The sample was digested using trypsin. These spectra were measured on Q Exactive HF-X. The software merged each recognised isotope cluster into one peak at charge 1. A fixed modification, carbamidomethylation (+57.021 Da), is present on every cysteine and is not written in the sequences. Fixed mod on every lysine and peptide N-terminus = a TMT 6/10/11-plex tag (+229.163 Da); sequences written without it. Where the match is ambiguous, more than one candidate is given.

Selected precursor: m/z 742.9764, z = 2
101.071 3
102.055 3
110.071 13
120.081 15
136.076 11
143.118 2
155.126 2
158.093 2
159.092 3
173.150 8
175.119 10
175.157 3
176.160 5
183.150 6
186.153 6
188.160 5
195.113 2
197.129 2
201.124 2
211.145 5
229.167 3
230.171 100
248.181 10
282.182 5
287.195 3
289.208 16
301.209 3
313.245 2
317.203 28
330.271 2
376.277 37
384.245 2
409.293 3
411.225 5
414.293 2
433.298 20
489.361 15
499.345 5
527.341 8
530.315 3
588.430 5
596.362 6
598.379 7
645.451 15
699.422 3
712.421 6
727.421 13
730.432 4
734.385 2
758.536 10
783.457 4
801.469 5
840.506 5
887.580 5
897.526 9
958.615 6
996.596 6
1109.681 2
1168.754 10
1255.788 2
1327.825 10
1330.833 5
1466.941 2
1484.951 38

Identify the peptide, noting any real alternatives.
{"SPLAELGVLK": "very strong"}

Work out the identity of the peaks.
102.055  immonium E
230.171  intact tag
282.182  PLA internal
289.208  a1
317.203  b1
376.277  y1
411.225  PLAE internal
489.361  y2
499.345  a3
527.341  b3
588.430  y3
598.379  b4
645.451  y4
699.422  a5
727.421  b5
758.536  y5
840.506  b6
887.580  y6
897.526  b7
958.615  y7
996.596  b8
1109.681  b9
1168.754  y9
1484.951  precursor